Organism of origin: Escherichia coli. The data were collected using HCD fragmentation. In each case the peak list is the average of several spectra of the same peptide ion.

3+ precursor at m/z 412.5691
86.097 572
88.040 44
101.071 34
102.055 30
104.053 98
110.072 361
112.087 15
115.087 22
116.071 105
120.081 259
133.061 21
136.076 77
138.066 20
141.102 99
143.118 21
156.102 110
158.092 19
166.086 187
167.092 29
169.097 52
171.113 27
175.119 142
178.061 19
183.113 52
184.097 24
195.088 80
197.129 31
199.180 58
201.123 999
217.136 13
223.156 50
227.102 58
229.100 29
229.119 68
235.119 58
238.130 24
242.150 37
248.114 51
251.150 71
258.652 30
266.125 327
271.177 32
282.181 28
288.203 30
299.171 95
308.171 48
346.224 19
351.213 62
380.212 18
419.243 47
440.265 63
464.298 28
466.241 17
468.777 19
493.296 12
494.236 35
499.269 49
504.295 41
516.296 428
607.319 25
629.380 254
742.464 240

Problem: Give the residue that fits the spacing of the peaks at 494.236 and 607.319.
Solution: Spacing 113.083 -> leucine or isoleucine (L/I), residue mass 113.084.

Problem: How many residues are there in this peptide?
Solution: Residue count: 11.

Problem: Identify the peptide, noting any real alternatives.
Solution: DIAGHLLPMIR
Confidence: confident
Lower-ranked matches: none found

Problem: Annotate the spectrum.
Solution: [(86.097, "Imm-L/I"), (88.040, "a1"), (104.053, "Imm-M"), (110.072, "Imm-H"), (112.087, "Imm-R-NH3"), (158.092, "y1-NH3"), (167.092, "internal GH-CO"), (175.119, "y1"), (195.088, "internal GH"), (201.123, "a2"), (223.156, "internal HL-CO"), (229.100, "internal PM"), (229.119, "b2"), (242.150, "internal IAG"), (251.150, "internal HL"), (258.652, "y4²⁺"), (266.125, "internal AGH"), (271.177, "y2-NH3"), (288.203, "y2"), (308.171, "internal GHL"), (419.243, "y3"), (440.265, "y7²⁺"), (466.241, "a5"), (468.777, "y8²⁺"), (494.236, "b5"), (499.269, "y4-NH3"), (504.295, "y9²⁺"), (516.296, "y4"), (607.319, "b6"), (629.380, "y5"), (742.464, "y6")]

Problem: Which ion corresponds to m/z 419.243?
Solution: m/z 419.243 is assigned as y3, that is, the last 3 residues (MIR), charge 1+.

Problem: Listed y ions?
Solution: y1, y2, y3, y4, y5, y6, y7, y8 and y9.

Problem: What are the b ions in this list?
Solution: b2, b5 and b6.

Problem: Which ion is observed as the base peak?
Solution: The annotation at m/z 201.123 is a2, which stands for the first 2 residues (DI), charge 1+, minus CO.